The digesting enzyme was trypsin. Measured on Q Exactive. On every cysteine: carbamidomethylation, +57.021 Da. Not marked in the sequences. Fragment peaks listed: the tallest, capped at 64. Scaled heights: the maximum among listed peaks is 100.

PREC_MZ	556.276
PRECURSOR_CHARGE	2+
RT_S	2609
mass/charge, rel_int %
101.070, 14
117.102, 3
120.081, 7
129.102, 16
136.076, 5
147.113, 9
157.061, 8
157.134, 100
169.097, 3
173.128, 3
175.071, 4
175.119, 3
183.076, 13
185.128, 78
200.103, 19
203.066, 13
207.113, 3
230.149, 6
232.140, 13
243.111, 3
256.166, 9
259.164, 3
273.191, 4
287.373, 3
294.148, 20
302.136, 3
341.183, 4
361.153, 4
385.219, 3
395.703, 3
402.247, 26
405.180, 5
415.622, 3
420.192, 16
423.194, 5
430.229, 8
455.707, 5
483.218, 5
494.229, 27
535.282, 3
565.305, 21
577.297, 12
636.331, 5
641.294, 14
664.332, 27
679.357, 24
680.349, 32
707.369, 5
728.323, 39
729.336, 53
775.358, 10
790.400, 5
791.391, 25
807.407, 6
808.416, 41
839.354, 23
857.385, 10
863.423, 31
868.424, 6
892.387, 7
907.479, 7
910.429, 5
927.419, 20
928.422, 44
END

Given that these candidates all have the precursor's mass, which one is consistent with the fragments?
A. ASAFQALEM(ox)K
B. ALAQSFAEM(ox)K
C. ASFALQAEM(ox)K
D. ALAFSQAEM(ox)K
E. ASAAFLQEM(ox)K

B

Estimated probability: 99%
Fragment ions:
  147.113 y1
  294.148 y2
  423.194 y3
  494.229 y4
  641.294 y5
  728.323 y6
  927.419 y8
  185.128 b2
  256.166 b3
  129.102 y1-H2O
  230.149 y2-CH4SO
  405.180 y3-H2O
  430.229 y4-CH4SO
  577.297 y5-CH4SO
  664.332 y6-CH4SO
  839.354 y7-NH3
  863.423 y8-CH4SO
  455.707 y8-NH3++
  157.134 a2
  101.070 imm. Q
  120.081 imm. F
Probably mixed in: SDVQNYGIGR, 2+, precursor 554.77. Ions: y1 175.119, b2 203.066, y2 232.140, b3 302.136, y4 402.247, y5 565.305, y6 679.357, y7 807.407